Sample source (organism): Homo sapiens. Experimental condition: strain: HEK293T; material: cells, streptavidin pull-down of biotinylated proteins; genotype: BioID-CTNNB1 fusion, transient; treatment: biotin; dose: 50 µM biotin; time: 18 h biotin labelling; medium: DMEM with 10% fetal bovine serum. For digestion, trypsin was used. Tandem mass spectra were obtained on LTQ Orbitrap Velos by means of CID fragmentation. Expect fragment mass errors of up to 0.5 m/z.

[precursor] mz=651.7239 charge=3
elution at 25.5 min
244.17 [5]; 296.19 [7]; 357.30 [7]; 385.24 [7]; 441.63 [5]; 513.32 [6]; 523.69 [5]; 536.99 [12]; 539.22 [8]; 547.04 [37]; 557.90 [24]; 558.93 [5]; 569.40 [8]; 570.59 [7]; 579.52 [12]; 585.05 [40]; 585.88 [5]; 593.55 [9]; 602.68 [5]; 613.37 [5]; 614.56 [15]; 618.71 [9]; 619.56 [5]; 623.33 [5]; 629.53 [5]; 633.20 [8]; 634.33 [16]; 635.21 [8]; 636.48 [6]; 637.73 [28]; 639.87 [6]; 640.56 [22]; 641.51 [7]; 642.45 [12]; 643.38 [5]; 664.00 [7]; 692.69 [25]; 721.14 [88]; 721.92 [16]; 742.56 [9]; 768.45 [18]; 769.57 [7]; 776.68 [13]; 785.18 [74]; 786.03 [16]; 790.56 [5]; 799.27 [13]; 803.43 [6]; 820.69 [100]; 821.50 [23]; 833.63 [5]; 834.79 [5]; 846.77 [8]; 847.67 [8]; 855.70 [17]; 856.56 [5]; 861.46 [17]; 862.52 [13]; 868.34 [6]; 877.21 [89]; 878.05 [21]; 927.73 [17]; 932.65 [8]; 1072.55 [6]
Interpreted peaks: none
Best hit: unidentified
Observed mass: 1952.150 Da